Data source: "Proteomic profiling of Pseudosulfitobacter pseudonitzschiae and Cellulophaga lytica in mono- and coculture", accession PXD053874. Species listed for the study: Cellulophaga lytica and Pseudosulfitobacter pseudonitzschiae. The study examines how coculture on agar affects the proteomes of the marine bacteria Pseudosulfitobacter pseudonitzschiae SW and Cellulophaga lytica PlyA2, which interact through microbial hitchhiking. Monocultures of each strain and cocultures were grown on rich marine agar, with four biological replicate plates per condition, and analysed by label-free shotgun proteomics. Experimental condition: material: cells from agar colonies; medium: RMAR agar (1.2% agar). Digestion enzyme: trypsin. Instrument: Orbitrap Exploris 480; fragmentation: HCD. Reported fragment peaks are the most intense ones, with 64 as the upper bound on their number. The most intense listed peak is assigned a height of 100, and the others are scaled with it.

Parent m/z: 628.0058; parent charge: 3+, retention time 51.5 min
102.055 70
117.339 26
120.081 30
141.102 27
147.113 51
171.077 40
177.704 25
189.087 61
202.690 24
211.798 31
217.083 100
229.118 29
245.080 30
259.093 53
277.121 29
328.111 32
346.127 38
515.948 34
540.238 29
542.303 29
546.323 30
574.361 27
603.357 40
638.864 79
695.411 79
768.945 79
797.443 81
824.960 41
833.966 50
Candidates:
- TDEFLANFEKLVNTIK (0.99)
Modified residues: none; Chemical formula: C86H136N20O27; Theoretical neutral mass: 1880.9884 Da; Precursor error: +3.8 ppm; Share of listed intensity explained: 63%; Protein match: Cytosol non-specific dipeptidase (Celly_0270, F0RH67); Residues: 272-287; Taxon: Cellulophaga lytica; Precursor neutral mass: 1880.996 Da
Annotated peaks: 147.11 (y1), 574.36 (y5), 546.32 (y9++), 603.36 (y10++), 638.86 (y11++), 695.41 (y12++), 768.95 (y13++), 217.08 (b2), 346.13 (b3), 824.96 (y14-NH3++), 328.11 (b3-H2O), 189.09 (a2), 245.08 (int DE), 277.12 (int EF), 102.06 (E immonium), 120.08 (F immonium)